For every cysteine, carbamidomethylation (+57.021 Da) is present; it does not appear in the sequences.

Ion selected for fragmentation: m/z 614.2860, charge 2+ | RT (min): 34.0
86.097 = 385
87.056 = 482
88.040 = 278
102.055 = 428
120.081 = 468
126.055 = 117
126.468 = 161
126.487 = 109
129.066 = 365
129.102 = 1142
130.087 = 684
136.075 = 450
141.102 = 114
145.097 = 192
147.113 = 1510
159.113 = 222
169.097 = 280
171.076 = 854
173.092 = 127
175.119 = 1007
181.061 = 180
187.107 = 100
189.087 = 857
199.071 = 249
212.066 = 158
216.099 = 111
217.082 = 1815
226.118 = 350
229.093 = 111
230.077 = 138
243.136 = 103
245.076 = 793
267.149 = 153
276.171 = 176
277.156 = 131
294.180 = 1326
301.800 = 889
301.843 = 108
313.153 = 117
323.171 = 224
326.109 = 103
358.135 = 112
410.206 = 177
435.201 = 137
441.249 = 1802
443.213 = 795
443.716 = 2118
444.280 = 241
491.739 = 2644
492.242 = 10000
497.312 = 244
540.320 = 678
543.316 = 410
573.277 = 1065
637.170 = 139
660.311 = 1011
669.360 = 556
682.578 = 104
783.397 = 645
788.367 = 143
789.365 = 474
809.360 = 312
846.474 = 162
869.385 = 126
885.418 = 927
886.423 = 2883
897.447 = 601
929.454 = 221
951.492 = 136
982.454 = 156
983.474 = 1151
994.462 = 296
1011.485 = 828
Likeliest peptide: TDNNNEVFFK 99%
PTMs: none
Matched intensity: 31%
Cleavages seen: 8 of 9
Protein: Ubiquitin-like domain-containing protein (SMACR_08473, A0A8S8ZGP5)
Observed mass: 1226.557 Da
Stretches of unproven order: T1-D2
Explained peaks:
147.113,y1
294.180,y2
441.249,y3
540.320,y4
669.360,y5
783.397,y6
897.447,y7
1011.485,y8
217.082,b2
129.102,y1-18
130.087,y1-17
276.171,y2-18
277.156,y2-17
994.462,y8-17
199.071,b2-18
189.087,a2
358.135,internal NNE
87.056,imm(N)
88.040,imm(D)
102.055,imm(E)
120.081,imm(F)

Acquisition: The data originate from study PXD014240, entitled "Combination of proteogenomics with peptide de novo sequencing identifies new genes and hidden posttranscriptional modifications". The material is from Sordaria macrospora. The sample: strain: R19027 (wild type); genotype: wild type; genome: PRJNA391581; material: mycelium; time: 7 days; medium: BMM liquid medium; method: trypsin digestion, pH 8. Peptides were produced with trypsin as the protease.